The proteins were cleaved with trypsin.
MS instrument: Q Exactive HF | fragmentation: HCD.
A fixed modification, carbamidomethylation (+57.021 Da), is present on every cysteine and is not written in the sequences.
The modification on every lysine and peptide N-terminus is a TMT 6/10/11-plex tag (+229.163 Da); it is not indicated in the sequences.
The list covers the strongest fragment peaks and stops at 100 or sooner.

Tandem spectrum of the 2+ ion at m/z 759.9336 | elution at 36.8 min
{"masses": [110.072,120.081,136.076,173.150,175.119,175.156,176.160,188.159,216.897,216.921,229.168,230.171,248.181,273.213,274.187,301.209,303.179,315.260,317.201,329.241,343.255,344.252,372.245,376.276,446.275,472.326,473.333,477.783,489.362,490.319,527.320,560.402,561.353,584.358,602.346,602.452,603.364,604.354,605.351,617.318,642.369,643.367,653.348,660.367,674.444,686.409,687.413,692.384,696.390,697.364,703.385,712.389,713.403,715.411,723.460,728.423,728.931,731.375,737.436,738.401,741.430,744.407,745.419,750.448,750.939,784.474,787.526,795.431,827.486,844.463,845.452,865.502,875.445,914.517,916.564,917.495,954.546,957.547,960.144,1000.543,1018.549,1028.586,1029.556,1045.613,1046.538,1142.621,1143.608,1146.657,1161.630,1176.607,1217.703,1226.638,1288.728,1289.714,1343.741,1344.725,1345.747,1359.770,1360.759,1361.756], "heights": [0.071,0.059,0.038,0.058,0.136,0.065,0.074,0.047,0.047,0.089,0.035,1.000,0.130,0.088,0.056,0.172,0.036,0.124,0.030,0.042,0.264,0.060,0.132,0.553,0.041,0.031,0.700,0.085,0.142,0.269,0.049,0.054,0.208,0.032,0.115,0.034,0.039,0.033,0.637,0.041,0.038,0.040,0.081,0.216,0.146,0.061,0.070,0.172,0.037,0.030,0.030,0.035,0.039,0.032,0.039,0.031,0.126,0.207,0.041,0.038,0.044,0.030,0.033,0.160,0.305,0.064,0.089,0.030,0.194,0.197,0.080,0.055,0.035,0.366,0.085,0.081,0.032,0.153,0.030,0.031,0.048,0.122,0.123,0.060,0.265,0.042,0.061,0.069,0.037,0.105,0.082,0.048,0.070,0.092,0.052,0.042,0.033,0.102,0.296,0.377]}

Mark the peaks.
120.081 = imm(F), 230.171 = cleaved tag, 315.260 = a1, 343.255 = b1, 376.276 = y1, 473.333 = y2, 490.319 = b2, 584.358 = y3-H2O, 605.351 = b3, 692.384 = b4, 713.403 = y4-NH3, 827.486 = y5, 914.517 = y6, 917.495 = b6, 1018.549 = a7, 1046.538 = b7, 1176.607 = y8

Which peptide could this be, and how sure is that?
LFDSPQEPK
Probability: 99%
Apparently also in the isolation window: AATEELLANK (2+), giving 372.245 = b2, 561.353 = y3, 674.444 = y4, 731.375 = b5, 787.526 = y5, 844.463 = b6, 916.564 = y6, 957.547 = b7, 1028.586 = b8, 1045.613 = y7, 1142.621 = b9, 1146.657 = y8, 1217.703 = y9